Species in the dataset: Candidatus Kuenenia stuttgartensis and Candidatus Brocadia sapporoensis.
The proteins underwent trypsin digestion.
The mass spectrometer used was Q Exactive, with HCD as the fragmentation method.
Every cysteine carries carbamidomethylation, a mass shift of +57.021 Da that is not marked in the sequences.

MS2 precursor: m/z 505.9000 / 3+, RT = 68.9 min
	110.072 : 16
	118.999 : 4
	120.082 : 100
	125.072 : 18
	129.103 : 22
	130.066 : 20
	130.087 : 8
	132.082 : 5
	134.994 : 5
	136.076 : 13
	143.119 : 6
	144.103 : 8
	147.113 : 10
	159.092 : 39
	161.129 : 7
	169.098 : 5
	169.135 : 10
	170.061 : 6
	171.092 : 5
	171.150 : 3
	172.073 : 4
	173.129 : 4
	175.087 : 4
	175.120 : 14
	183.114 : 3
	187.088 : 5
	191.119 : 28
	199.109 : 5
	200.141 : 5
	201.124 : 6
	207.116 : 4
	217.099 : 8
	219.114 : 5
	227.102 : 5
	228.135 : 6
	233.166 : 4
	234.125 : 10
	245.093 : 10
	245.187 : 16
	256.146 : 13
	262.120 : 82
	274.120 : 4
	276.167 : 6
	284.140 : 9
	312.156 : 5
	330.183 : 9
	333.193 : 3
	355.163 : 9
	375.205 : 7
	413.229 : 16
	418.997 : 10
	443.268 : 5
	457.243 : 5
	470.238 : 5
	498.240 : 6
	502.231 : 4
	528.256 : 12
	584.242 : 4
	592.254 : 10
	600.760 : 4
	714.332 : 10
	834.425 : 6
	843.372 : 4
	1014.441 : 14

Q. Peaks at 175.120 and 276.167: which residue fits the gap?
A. Difference 101.047, in line with threonine (T) (residue mass 101.048).

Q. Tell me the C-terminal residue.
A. Arginine [R].

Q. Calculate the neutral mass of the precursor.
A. With 1.00728 as the proton mass, (m/z − 1.00728) × 3 = 1514.678 Da.

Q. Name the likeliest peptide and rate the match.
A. AFPWGNEWDHTR
Probability correct: 99%

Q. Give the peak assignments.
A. 175.120: y1, 276.167: y2, 413.229: y3, 207.116: y3 2+, 528.256: y4, 714.332: y5, 843.372: y6, 1014.441: y8, 600.760: y9 2+, 219.114: b2, 592.254: y9-NH3 2+, 191.119: a2, 110.072: Imm-H, 120.082: Imm-F, 159.092: Imm-W

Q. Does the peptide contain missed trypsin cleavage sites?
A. There are none.

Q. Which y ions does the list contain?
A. y1, y2, y3, y4, y5, y6, y8 and y9.

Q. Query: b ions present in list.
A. b2.